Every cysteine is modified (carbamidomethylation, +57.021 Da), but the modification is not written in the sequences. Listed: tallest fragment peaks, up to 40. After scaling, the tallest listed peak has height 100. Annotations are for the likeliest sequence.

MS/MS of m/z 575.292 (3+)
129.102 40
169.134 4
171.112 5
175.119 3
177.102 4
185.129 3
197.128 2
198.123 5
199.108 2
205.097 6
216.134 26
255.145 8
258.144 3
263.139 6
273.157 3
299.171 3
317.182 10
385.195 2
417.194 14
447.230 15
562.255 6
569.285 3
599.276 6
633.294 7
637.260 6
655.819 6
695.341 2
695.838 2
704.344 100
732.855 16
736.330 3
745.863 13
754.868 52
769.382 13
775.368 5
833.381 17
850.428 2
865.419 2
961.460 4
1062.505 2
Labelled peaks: 175.119 is y1, 447.230 is y4, 562.255 is y5, 633.294 is y6, 775.368 is y8, 599.276 is y12++, 655.819 is y13++, 754.868 is y15++, 216.134 is b2, 317.182 is b3, 850.428 is b8, 695.341 is y14-H2O++, 695.838 is y14-NH3++, 745.863 is y15-H2O++, 198.123 is b2-H2O, 199.108 is b2-NH3, 299.171 is b3-H2O, 569.285 is parent-H2O+++, 171.112 is int. AV
Leading candidate: SKTPLTEAVAAADSQGR + a sodium ion in place of a proton (+21.982 Da) (site open)
Estimated confidence: 90%
Alternatives: none found
Precursor neutral mass: 1722.854 Da

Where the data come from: The sample: organism: Synechococcus; treatment: cyanophage infection. Proteolysis: trypsin. MS2 spectra: HCD, acquired on Q Exactive.